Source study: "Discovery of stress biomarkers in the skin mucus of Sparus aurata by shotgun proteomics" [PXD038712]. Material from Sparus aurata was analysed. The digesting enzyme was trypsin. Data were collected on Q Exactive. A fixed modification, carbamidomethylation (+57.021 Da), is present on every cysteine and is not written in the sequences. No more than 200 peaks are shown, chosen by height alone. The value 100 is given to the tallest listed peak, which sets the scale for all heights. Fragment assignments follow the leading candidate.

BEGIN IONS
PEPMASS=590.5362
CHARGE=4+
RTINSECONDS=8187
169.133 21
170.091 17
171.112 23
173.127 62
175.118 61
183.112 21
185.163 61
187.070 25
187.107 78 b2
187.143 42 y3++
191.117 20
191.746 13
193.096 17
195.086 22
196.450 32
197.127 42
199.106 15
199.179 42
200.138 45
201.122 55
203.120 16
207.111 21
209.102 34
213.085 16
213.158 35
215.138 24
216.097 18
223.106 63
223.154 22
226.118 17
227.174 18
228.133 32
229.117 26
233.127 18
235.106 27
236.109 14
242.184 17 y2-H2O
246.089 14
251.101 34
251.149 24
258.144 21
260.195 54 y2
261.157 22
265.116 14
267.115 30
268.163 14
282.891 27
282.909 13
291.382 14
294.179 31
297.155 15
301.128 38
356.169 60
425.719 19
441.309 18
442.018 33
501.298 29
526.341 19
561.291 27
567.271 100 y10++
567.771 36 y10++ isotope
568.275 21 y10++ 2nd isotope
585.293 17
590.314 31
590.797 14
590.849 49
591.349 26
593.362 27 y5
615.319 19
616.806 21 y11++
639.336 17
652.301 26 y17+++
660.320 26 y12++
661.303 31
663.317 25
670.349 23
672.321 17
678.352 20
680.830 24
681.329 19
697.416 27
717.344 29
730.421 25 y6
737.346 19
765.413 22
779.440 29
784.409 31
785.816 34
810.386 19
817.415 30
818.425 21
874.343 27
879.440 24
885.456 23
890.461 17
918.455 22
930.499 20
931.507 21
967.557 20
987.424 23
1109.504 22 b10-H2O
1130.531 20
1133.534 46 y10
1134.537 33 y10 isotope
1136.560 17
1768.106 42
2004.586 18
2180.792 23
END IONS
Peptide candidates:
* SVFAHYTSFSVGGECHGYLLK (99%)
Mods: only the fixed ones | Formula: C108H155N27O31S | Calculated mass: 2358.1103 Da | Precursor mass error: +2.3 ppm | Intensity explained: 19% | Backbone bonds with an ion: 9 of 20 | From protein: Microfibril-associated glycoprotein 4-like (LOC115579797, A0A671UI57) | Species: Sparus aurata | Measured neutral mass: 2358.116 Da | Order not fixed by the main ion series: S1-V2, F3-A4, H5-F9, G12-C15, G17-Y18, L20-K21